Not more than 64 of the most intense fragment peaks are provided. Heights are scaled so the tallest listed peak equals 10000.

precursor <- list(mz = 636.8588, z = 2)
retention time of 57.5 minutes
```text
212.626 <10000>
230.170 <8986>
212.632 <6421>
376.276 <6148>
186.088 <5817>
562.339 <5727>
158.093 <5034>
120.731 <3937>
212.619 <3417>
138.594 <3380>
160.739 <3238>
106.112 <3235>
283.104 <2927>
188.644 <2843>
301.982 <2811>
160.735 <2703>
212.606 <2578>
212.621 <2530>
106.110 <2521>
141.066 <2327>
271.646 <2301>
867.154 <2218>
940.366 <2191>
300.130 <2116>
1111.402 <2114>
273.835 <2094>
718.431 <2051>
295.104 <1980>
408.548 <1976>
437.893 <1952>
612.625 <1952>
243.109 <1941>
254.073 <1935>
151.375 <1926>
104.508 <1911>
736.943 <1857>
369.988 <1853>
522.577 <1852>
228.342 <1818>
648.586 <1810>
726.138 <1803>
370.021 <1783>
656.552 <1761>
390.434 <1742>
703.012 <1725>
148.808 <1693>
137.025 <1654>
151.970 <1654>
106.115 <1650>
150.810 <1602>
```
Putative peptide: NAGGVGVGVGEK(+229.16)
Reliability: very high
Molecular formula: C51[13C]4H94N15[15N]O18
Intensity explained: 28%
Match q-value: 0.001
From protein: Amun, isoform A (Amun, Q9VYV4)
Taxon: Drosophila melanogaster
Neutral mass: 1271.703 Da
Ions assigned:
a2: 158.093
b2: 186.088
cleaved tag: 230.170
b3: 243.109
b4-NH3: 283.104
b4: 300.130
y1: 376.276
y3: 562.339
y5: 718.431

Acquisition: Sample organism: Drosophila melanogaster. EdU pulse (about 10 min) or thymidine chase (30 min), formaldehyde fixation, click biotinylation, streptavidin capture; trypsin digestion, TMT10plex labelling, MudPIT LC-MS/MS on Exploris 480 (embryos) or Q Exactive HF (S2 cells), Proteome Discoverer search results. Conditions of this sample: material: whole embryos; time: 3-5 h after egg laying (post-MZT); extract: iPOND streptavidin pull-down of EdU-labelled nascent chromatin; multiplexed conditions: EdU pulse and thymidine chase replicates. Digested with trypsin. Peptide fragmentation: HCD.